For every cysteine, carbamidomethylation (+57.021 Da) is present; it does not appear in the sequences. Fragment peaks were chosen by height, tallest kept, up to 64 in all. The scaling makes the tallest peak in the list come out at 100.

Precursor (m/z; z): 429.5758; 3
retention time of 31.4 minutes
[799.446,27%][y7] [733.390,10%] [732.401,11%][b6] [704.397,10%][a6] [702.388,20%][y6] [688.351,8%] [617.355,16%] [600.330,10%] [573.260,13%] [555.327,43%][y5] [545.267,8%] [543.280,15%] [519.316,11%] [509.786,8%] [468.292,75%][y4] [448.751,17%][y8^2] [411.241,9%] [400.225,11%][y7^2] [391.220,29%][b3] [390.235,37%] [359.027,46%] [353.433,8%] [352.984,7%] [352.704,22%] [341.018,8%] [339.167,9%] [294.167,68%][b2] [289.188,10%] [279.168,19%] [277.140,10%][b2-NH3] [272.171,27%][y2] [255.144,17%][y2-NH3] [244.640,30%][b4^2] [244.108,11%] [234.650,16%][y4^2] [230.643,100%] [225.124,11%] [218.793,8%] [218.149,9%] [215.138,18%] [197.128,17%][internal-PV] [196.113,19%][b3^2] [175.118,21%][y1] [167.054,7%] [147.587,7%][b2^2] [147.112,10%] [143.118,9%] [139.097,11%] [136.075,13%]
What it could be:
1. RHPPPFSPVPR | 0.99
Modified residues: none
Elemental formula: C60H91N19O13
Calculated monoisotopic mass: 1285.7044 Da
Intensity explained: 50%
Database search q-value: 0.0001
Neutral mass: 1285.706 Da
Residues the ladder does not order: R1-H2, P8-V9

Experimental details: Material from Mus musculus was analysed. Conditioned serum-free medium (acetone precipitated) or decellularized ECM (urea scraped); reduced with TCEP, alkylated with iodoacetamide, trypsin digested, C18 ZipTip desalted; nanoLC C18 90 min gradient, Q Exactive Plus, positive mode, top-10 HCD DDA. The sample was digested using trypsin. The fragments were produced by HCD.